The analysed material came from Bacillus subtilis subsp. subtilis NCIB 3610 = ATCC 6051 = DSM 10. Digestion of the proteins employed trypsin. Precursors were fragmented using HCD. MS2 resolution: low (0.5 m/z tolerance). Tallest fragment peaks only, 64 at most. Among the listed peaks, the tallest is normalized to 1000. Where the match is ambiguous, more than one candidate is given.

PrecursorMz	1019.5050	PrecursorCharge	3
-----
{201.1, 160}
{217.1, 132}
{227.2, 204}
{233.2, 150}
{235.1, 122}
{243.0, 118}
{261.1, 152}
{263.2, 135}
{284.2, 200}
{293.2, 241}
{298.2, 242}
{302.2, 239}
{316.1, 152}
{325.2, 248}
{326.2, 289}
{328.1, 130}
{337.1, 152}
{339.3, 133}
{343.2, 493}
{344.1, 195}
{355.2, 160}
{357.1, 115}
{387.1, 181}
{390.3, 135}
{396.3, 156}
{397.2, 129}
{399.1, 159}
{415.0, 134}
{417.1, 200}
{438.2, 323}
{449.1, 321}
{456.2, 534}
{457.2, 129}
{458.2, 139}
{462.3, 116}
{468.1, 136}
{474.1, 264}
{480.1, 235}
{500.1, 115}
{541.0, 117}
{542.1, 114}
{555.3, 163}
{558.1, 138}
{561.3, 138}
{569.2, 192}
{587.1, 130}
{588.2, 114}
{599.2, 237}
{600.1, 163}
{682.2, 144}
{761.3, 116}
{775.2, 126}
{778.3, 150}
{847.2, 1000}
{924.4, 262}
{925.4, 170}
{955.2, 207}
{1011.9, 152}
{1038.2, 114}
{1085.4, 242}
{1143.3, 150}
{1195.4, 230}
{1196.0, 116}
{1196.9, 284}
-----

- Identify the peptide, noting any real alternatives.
  DTVTGIWDFITDPGETLSALGNAAMHPVK
Confidence: 99%

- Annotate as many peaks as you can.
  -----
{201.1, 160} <?>
{217.1, 132} <b2>
{227.2, 204} <?>
{233.2, 150} <?>
{235.1, 122} <?>
{243.0, 118} <?>
{261.1, 152} <?>
{263.2, 135} <?>
{284.2, 200} <?>
{293.2, 241} <?>
{298.2, 242} <?>
{302.2, 239} <?>
{316.1, 152} <b3>
{325.2, 248} <y3-H2O>
{326.2, 289} <y3-NH3>
{328.1, 130} <?>
{337.1, 152} <?>
{339.3, 133} <?>
{343.2, 493} <y3>
{344.1, 195} <?>
{355.2, 160} <?>
{357.1, 115} <?>
{387.1, 181} <?>
{390.3, 135} <?>
{396.3, 156} <?>
{397.2, 129} <?>
{399.1, 159} <b4-H2O>
{415.0, 134} <?>
{417.1, 200} <b4>
{438.2, 323} <?>
{449.1, 321} <?>
{456.2, 534} <b5-H2O>
{457.2, 129} <b5-H2O M+1>
{458.2, 139} <?>
{462.3, 116} <y4-H2O>
{468.1, 136} <?>
{474.1, 264} <b5>
{480.1, 235} <y4>
{500.1, 115} <?>
{541.0, 117} <?>
{542.1, 114} <?>
{555.3, 163} <?>
{558.1, 138} <?>
{561.3, 138} <?>
{569.2, 192} <b6-H2O>
{587.1, 130} <?>
{588.2, 114} <?>
{599.2, 237} <?>
{600.1, 163} <?>
{682.2, 144} <y6>
{761.3, 116} <?>
{775.2, 126} <?>
{778.3, 150} <?>
{847.2, 1000} <y17++>
{924.4, 262} <y9>
{925.4, 170} <y9 M+1>
{955.2, 207} <y19++>
{1011.9, 152} <?>
{1038.2, 114} <?>
{1085.4, 242} <?>
{1143.3, 150} <?>
{1195.4, 230} <?>
{1196.0, 116} <?>
{1196.9, 284} <?>
-----